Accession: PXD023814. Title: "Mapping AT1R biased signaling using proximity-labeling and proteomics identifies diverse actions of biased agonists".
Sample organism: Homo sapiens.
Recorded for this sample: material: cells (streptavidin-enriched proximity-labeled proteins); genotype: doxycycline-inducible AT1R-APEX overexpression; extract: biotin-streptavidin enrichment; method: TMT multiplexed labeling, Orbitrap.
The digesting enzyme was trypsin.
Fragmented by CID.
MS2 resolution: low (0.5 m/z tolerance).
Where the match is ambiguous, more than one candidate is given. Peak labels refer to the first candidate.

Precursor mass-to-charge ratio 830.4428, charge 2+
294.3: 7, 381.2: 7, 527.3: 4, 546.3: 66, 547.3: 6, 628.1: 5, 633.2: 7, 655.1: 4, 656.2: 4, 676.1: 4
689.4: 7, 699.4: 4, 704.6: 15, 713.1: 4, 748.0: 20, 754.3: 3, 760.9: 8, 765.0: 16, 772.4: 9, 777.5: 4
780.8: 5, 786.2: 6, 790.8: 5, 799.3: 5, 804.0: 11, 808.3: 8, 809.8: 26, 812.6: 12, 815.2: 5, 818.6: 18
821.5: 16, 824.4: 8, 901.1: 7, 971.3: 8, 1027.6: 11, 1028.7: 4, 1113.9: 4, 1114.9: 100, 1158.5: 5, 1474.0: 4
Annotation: y5 (546.3) | y6 +S (633.2) | b3 +[TMT6plex]-SPI (527.3) | b6 +TGN (799.3) | b8 +DL (1027.6) | b9 +S (1114.9) | prec-H2O 2+ (821.5) | y5 iso1 (547.3) | b8 iso1 (1028.7)
First choice: [TMT6plex]-SPITGNDLSPPVSF
Reliability: very likely, 90%
Next best: n/a
PTMs: a TMT 6/10/11-plex tag on the N-terminus
Calculated mass: 1658.8718 Da
Intensity explained: 47%
Cleavages seen: 4 of 13
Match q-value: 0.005
Cleavage: one end was not made by the enzyme
Residues whose order the peaks leave open: S1-I3, T4-N6, D7-L8, P10-F14